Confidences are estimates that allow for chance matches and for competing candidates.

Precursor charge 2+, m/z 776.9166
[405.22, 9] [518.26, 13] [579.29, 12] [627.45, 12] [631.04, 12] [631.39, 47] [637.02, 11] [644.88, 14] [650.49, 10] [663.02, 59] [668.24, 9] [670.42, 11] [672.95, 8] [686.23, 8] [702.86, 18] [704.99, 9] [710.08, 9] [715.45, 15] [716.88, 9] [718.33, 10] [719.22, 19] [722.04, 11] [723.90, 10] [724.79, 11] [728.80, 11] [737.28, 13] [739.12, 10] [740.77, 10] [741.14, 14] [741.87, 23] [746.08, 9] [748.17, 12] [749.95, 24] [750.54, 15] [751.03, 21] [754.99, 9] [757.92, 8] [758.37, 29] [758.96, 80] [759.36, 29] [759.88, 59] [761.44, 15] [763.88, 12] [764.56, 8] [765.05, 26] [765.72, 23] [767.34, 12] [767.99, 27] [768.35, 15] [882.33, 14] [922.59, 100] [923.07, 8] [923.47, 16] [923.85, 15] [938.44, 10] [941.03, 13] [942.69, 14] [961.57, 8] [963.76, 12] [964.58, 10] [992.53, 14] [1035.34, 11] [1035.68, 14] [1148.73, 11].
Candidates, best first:
1. YLQLIFPGSDLMR (0.90)
Mods: none
Chemical formula: C72H113N17O19S
Share of listed intensity explained: 21%
Bond coverage: 3 of 12
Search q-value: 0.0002
Peaks accounted for:
922.59	y8+
1035.68	y9+
1148.73	y10+
405.22	b3+
518.26	b4+
631.39	b5+
761.44	b6-NH3+
767.99	p-H2O++

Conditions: Species sampled: Arabidopsis thaliana. The sample: strain: Col-0; material: seedlings; time: 12 days growth; extract: Strep-Tactin affinity purification of TST-AGO1 complexes. enzyme=trypsin. These are CID spectra acquired on Orbitrap Fusion. Fragments were measured at unit resolution, so match them within 0.5 m/z.